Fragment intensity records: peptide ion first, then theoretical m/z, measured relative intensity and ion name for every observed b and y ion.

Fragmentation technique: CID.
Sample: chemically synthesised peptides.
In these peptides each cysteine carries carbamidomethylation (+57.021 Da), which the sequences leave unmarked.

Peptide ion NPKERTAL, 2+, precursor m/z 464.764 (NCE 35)
[
132.102,4 [y(1)]
359.216,20 [y(6)²⁺]
363.698,1 [b(6)²⁺]
399.217,100 [b(7)²⁺]
407.743,19 [y(7)²⁺]
460.288,1 [y(4)]
589.330,7 [y(5)]
717.425,3 [y(6)]
797.426,5 [b(7)]
]

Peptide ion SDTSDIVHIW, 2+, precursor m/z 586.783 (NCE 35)
[
203.066,13 [b(2)]
205.097,25 [y(1)]
304.114,13 [b(3)]
318.181,28 [y(2)]
391.146,4 [b(4)]
428.196,10 [b(8)²⁺]
435.229,2 [y(7)²⁺]
455.240,100 [y(3)]
484.738,15 [b(9)²⁺]
485.753,41 [y(8)²⁺]
506.173,20 [b(5)]
543.267,9 [y(9)²⁺]
554.309,88 [y(4)]
619.257,38 [b(6)]
667.393,31 [y(5)]
718.325,51 [b(7)]
782.420,42 [y(6)]
855.384,42 [b(8)]
869.452,41 [y(7)]
968.468,40 [b(9)]
970.499,41 [y(8)]
]

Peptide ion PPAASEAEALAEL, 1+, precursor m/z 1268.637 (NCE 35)
[
424.219,4 [b(5)]
553.262,10 [b(6)]
624.299,9 [b(7)]
753.341,21 [b(8)]
824.378,14 [b(9)]
937.463,100 [b(10)]
1008.500,31 [b(11)]
1137.542,1 [b(12)]
]

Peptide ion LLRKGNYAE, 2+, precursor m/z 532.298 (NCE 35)
[
219.098,9 [y(2)]
341.164,7 [y(6)²⁺]
382.161,6 [y(3)]
383.277,100 [b(3)]
419.214,3 [y(7)²⁺]
423.253,18 [b(7)²⁺]
458.772,65 [b(8)²⁺]
475.756,3 [y(8)²⁺]
496.204,4 [y(4)]
511.371,81 [b(4)]
553.225,3 [y(5)]
568.393,12 [b(5)]
681.320,10 [y(6)]
682.436,28 [b(6)]
845.499,15 [b(7)]
916.536,10 [b(8)]
]

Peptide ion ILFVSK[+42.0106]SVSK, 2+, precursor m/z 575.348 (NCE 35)
[
227.175,22 [b(2)]
234.145,11 [y(2)]
333.213,7 [y(3)]
374.244,20 [b(3)]
388.729,3 [y(7)²⁺]
420.245,12 [y(4)]
458.779,2 [b(8)²⁺]
462.263,27 [y(8)²⁺]
473.312,14 [b(4)]
518.805,4 [y(9)²⁺]
560.344,6 [b(5)]
590.351,12 [y(5)]
677.383,47 [y(6)]
730.450,8 [b(6)]
776.451,34 [y(7)]
817.482,5 [b(7)]
916.550,8 [b(8)]
923.520,100 [y(8)]
1003.582,9 [b(9)]
1036.604,4 [y(9)]
]

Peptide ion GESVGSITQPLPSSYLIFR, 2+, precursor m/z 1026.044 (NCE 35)
[
322.187,2 [y(2)]
435.271,2 [y(3)]
548.355,3 [y(4)]
630.309,2 [b(7)]
711.419,2 [y(5)]
731.357,2 [b(8)]
798.451,2 [y(6)]
859.416,11 [b(9)]
885.483,1 [y(7)]
889.496,2 [y(16)²⁺]
933.012,2 [y(17)²⁺]
982.536,36 [y(8)]
1069.552,5 [b(11)]
1095.620,2 [y(9)]
1192.672,100 [y(10)]
1320.731,10 [y(11)]
1421.779,17 [y(12)]
1534.863,2 [y(13)]
1621.895,1 [y(14)]
1678.916,3 [y(15)]
1729.901,2 [b(17)]
1876.969,1 [b(18)]
]

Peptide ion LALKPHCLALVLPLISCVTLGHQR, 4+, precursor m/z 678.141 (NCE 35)
[
213.657,3 [b(4)²⁺]
220.811,1 [b(6)³⁺]
249.133,2 [y(4)²⁺]
262.184,2 [b(5)²⁺]
274.155,3 [b(7)³⁺]
298.213,7 [b(3)]
303.178,6 [y(2)]
305.675,2 [y(5)²⁺]
311.849,2 [b(8)³⁺]
324.168,4 [y(8)³⁺]
330.713,3 [b(6)²⁺]
353.178,2 [y(9)³⁺]
356.198,5 [y(6)²⁺]
373.223,2 [b(10)³⁺]
390.873,2 [y(10)³⁺]
405.733,2 [y(7)²⁺]
410.729,14 [b(7)²⁺]
426.307,4 [b(4)]
428.568,2 [y(11)³⁺]
440.236,7 [y(3)]
443.941,5 [b(12)³⁺]
460.919,17 [y(12)³⁺]
467.271,19 [b(8)²⁺]
476.292,6 [b(13)³⁺]
497.258,26 [y(4)]
498.613,15 [y(13)³⁺]
502.789,36 [b(9)²⁺]
523.360,8 [b(5)]
529.264,12 [y(9)²⁺]
531.636,9 [y(14)³⁺]
551.681,9 [b(15)³⁺]
559.331,24 [b(10)²⁺]
569.331,12 [y(15)³⁺]
580.692,12 [b(16)³⁺]
585.806,21 [y(10)²⁺]
593.010,16 [y(16)³⁺]
608.865,47 [b(11)²⁺]
610.342,23 [y(5)]
630.705,14 [y(17)³⁺]
642.348,34 [y(11)²⁺]
660.419,92 [b(6)]
665.407,75 [b(12)²⁺]
667.058,30 [b(18)³⁺]
684.048,3 [y(18)³⁺]
690.874,100 [y(12)²⁺]
700.741,5 [b(19)³⁺]
711.390,23 [y(6)]
713.934,11 [b(13)²⁺]
729.734,5 [y(19)³⁺]
738.435,6 [b(20)³⁺]
747.417,69 [y(13)²⁺]
757.442,10 [b(21)³⁺]
762.085,27 [y(20)³⁺]
770.476,20 [b(14)²⁺]
796.951,67 [y(14)²⁺]
803.129,14 [b(22)³⁺]
804.784,14 [y(21)³⁺]
810.458,23 [y(7)]
820.450,15 [b(7)]
842.478,48 [y(22)³⁺]
845.815,9 [b(23)³⁺]
853.493,52 [y(15)²⁺]
866.157,28 [y(23)³⁺]
870.534,7 [b(16)²⁺]
889.011,57 [y(16)²⁺]
933.534,6 [b(8)]
945.553,14 [y(17)²⁺]
950.549,8 [b(17)²⁺]
970.489,7 [y(8)]
1000.083,5 [b(18)²⁺]
1004.571,5 [b(9)]
1025.569,4 [y(18)²⁺]
1050.607,2 [b(19)²⁺]
1057.521,13 [y(9)]
1094.098,2 [y(19)²⁺]
1107.149,1 [b(20)²⁺]
1117.655,2 [b(10)]
1135.660,1 [b(21)²⁺]
1142.625,3 [y(20)²⁺]
1170.605,4 [y(10)]
1206.672,1 [y(21)²⁺]
1216.724,3 [b(11)]
1283.689,1 [y(11)]
1329.807,3 [b(12)]
1380.742,4 [y(12)]
]

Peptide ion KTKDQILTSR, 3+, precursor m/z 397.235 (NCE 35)
[
175.119,8 [y(1)]
230.150,8 [b(2)]
238.645,8 [y(4)²⁺]
262.151,12 [y(2)]
358.245,25 [b(3)]
359.216,8 [y(6)²⁺]
363.199,100 [y(3)]
414.253,17 [b(7)²⁺]
473.272,8 [b(4)]
476.283,100 [y(4)]
480.777,38 [y(8)²⁺]
531.301,96 [y(9)²⁺]
589.367,8 [y(5)]
714.414,4 [b(6)]
]

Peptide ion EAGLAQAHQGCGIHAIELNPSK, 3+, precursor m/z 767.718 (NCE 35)
[
234.145,2 [y(2)]
258.108,2 [b(3)]
331.198,25 [y(3)]
371.193,3 [b(4)]
442.230,3 [b(5)]
445.241,8 [y(4)]
504.777,44 [y(9)²⁺]
558.325,22 [y(5)]
561.319,3 [y(10)²⁺]
562.251,3 [b(11)²⁺]
570.288,6 [b(6)]
589.830,9 [y(11)²⁺]
590.762,6 [b(12)²⁺]
641.325,7 [b(7)]
647.304,1 [b(13)²⁺]
669.845,7 [y(12)²⁺]
687.367,25 [y(6)]
698.356,44 [y(13)²⁺]
715.833,34 [b(14)²⁺]
751.352,31 [b(15)²⁺]
778.384,5 [b(8)]
800.451,41 [y(7)]
807.894,15 [b(16)²⁺]
830.915,80 [y(15)²⁺]
866.433,76 [y(16)²⁺]
871.488,51 [y(8)]
872.415,40 [b(17)²⁺]
928.957,10 [b(18)²⁺]
930.463,33 [y(17)²⁺]
963.464,5 [b(10)]
965.981,100 [y(18)²⁺]
985.979,55 [b(19)²⁺]
1008.547,35 [y(9)]
1022.523,7 [y(19)²⁺]
1034.505,7 [b(20)²⁺]
1051.034,20 [y(20)²⁺]
1078.021,15 [b(21)²⁺]
1086.553,5 [y(21)²⁺]
1121.631,2 [y(10)]
1123.495,2 [b(11)]
1178.653,6 [y(11)]
1180.516,3 [b(12)]
1293.600,10 [b(13)]
1395.705,6 [y(13)]
]

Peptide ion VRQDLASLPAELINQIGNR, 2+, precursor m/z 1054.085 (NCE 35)
[
346.183,2 [y(3)]
384.235,3 [b(3)]
459.267,5 [y(4)]
499.262,86 [b(4)]
526.298,3 [b(10)²⁺]
528.793,2 [y(9)²⁺]
564.312,1 [y(10)²⁺]
587.326,7 [y(5)]
590.820,2 [b(11)²⁺]
612.346,10 [b(5)]
612.838,5 [y(11)²⁺]
647.362,3 [b(12)²⁺]
669.380,2 [y(12)²⁺]
683.383,8 [b(6)]
701.369,14 [y(6)]
703.904,2 [b(13)²⁺]
748.415,5 [y(14)²⁺]
760.925,5 [b(14)²⁺]
770.416,13 [b(7)]
804.957,2 [y(15)²⁺]
814.453,14 [y(7)]
862.471,3 [y(16)²⁺]
881.497,1 [b(16)²⁺]
883.500,40 [b(8)]
910.007,7 [b(17)²⁺]
926.500,7 [y(17)²⁺]
927.537,41 [y(8)]
967.029,3 [b(18)²⁺]
980.552,7 [b(9)]
1004.550,10 [y(18)²⁺]
1127.617,4 [y(10)]
1180.632,41 [b(11)]
1224.670,100 [y(11)]
1293.716,11 [b(12)]
1337.754,21 [y(12)]
1406.800,24 [b(13)]
1424.786,22 [y(13)]
1495.823,22 [y(14)]
1520.843,9 [b(14)]
1608.907,72 [y(15)]
1648.902,4 [b(15)]
1723.934,3 [y(16)]
1761.986,5 [b(16)]
1819.007,3 [b(17)]
1851.992,4 [y(17)]
1933.050,9 [b(18)]
]

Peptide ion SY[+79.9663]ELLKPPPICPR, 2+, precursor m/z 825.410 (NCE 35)
[
331.069,3 [b(2)]
418.726,2 [y(7)²⁺]
432.202,3 [y(3)]
460.112,13 [b(3)]
539.315,1 [y(9)²⁺]
545.286,3 [y(4)]
573.196,25 [b(4)]
595.858,1 [y(10)²⁺]
642.339,4 [y(5)]
660.379,3 [y(11)²⁺]
686.280,25 [b(5)]
738.354,1 [b(12)²⁺]
739.392,7 [y(6)]
781.894,5 [y(12)²⁺]
814.375,3 [b(6)]
836.445,100 [y(7)]
911.427,2 [b(7)]
964.540,16 [y(8)]
1008.480,1 [b(8)]
1077.624,3 [y(9)]
1190.708,2 [y(10)]
1218.617,2 [b(10)]
1378.648,1 [b(11)]
]

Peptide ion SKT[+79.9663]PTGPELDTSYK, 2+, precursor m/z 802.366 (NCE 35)
[
310.176,7 [y(2)]
397.148,21 [b(3)]
476.735,3 [y(8)²⁺]
494.201,2 [b(4)]
498.256,37 [y(4)]
505.245,1 [y(9)²⁺]
555.769,1 [y(10)²⁺]
595.249,9 [b(5)]
604.296,5 [y(11)²⁺]
613.283,11 [y(5)]
647.782,3 [b(12)²⁺]
652.270,5 [b(6)]
694.803,3 [y(12)²⁺]
726.367,13 [y(6)]
729.313,2 [b(13)²⁺]
749.323,6 [b(7)]
758.850,11 [y(13)²⁺]
855.409,1 [y(7)]
878.366,3 [b(8)]
952.462,15 [y(8)]
991.450,4 [b(9)]
1009.484,37 [y(9)]
1106.477,30 [b(10)]
1110.531,2 [y(10)]
1207.524,100 [b(11)]
1294.556,1 [b(12)]
1388.598,5 [y(12)]
1457.620,8 [b(13)]
]

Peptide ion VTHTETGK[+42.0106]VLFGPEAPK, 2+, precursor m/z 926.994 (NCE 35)
[
315.203,8 [y(3)]
338.182,5 [b(3)]
439.230,9 [b(4)]
541.298,17 [y(5)]
564.327,2 [y(10)²⁺]
568.273,12 [b(5)]
598.320,77 [y(6)]
628.338,2 [b(11)²⁺]
643.361,2 [y(12)²⁺]
656.848,1 [b(12)²⁺]
669.320,13 [b(6)]
705.375,1 [b(13)²⁺]
707.882,2 [y(13)²⁺]
726.342,6 [b(7)]
745.388,42 [y(7)]
769.896,3 [b(14)²⁺]
826.936,100 [y(15)²⁺]
853.941,3 [b(16)²⁺]
858.472,49 [y(8)]
877.460,15 [y(16)²⁺]
896.447,38 [b(8)]
957.540,29 [y(9)]
995.516,41 [b(9)]
1108.600,37 [b(10)]
1127.646,12 [y(10)]
1184.667,32 [y(11)]
1255.668,57 [b(11)]
1285.715,45 [y(12)]
1312.690,19 [b(12)]
1409.742,2 [b(13)]
1414.758,16 [y(13)]
1515.805,19 [y(14)]
1538.785,6 [b(14)]
1609.822,30 [b(15)]
1706.875,1 [b(16)]
]